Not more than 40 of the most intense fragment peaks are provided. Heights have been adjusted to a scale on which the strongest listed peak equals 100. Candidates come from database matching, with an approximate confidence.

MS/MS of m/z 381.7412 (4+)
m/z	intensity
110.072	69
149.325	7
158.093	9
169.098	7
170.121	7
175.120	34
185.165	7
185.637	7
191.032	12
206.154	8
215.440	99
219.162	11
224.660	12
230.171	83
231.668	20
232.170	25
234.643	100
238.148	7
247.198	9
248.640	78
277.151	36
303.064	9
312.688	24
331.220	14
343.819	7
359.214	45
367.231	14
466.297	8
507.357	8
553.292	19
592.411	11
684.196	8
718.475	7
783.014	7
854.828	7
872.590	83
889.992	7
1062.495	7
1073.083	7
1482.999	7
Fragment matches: y1 (175.120); y6 (872.590); b1 (359.214); b2(2+) (248.640); b3 (553.292); b3(2+) (277.151); y1-17 (158.093); a1 (331.220); imm(H) (110.072); tag ion (230.171)
Proposed sequence: (+229.16)-EHGVLGGK(+229.16)LR
Match confidence: very high
Modified residues: a TMT 6/10/11-plex tag on the N-terminus and a TMT 6/10/11-plex tag on K8
Chemical formula: C62[13C]8H120N18[15N]2O17
Matched intensity: 50%
Backbone bonds with an ion: 5 of 9
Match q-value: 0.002
Taxon: Homo sapiens
Precursor neutral mass: 1522.936 Da

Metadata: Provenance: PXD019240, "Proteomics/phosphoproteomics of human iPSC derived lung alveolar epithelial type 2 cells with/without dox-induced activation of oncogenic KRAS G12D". The sample comes from Homo sapiens. Proteins were cut into peptides with trypsin. What were the spectra measured on? Q Exactive HF-X. Peaks come from MaxQuant's processed lists, in which most multiply charged fragments are given as 1+.